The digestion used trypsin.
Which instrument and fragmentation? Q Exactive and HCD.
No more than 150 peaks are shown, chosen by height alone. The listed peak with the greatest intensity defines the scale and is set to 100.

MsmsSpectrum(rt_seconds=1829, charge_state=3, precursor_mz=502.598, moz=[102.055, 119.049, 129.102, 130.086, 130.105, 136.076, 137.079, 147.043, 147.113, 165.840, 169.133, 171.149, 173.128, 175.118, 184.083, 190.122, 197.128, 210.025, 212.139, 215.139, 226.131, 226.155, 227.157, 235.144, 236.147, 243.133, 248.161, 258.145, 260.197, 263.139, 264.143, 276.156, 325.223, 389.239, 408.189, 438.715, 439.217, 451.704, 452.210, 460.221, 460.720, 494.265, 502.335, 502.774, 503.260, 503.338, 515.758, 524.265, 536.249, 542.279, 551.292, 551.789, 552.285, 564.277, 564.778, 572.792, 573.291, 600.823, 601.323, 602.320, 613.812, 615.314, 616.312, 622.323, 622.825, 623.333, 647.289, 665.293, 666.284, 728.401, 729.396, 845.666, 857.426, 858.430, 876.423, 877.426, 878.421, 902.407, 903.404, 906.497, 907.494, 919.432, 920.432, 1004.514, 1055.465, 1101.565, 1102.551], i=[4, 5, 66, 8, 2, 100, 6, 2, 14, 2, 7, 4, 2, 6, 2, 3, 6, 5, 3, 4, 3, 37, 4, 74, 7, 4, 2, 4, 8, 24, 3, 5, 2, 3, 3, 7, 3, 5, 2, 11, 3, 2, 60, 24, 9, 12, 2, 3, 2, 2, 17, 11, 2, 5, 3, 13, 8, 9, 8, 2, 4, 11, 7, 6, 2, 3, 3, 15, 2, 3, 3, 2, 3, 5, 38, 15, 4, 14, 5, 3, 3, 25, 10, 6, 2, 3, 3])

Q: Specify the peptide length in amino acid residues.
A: Residues: 12.

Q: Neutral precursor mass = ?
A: From (m/z − 1.00728) × 3 we get 1504.772 Da.

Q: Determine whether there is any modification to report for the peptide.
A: Affirmative: citrullination on R7 and carbamidomethylation on C10.

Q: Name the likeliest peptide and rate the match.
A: YVVPKPR[+0.9840]EQC[+57.0215]TK
Confidence: 90%

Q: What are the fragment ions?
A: 102.06 -> immonium E, 129.10 -> y1-H2O, 130.09 -> y1-NH3, 130.11 -> y1-H2O M+1, 136.08 -> immonium Y, 137.08 -> immonium Y M+1, 147.11 -> y1, 169.13 -> int VP-CO, 197.13 -> int VP, 226.16 -> int PK, 227.16 -> int PK M+1, 235.14 -> a2, 236.15 -> a2 M+1, 248.16 -> y2, 263.14 -> b2, 264.14 -> b2 M+1, 325.22 -> int VPK, 408.19 -> y3, 451.70 -> y7-NH3 2+, 452.21 -> y7-NH3 2+ M+1, 460.22 -> y7 2+, 460.72 -> y7 2+ M+1, 515.76 -> y8-NH3 2+, 524.27 -> y8 2+, 536.25 -> y4, 564.28 -> y9-NH3 2+, 564.78 -> y9-NH3 2+ M+1, 572.79 -> y9 2+, 573.29 -> y9 2+ M+1, 613.81 -> y10-NH3 2+, 622.32 -> y10 2+, 622.83 -> y10 2+ M+1, 647.29 -> y5-H2O, 665.29 -> y5, 902.41 -> y7-NH3, 903.40 -> y7-NH3 M+1, 919.43 -> y7, 920.43 -> y7 M+1

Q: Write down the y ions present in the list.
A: y1, y2, y3, y4, y5, y7, y8, y9 and y10.

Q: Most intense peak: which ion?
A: That peak, m/z 136.076, is immonium Y: the immonium ion of tyrosine.

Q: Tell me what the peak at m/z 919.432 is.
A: The peak at m/z 919.432 is the ion y7, which here means the last 7 residues (PREQCTK), charge 1+.

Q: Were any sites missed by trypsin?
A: None.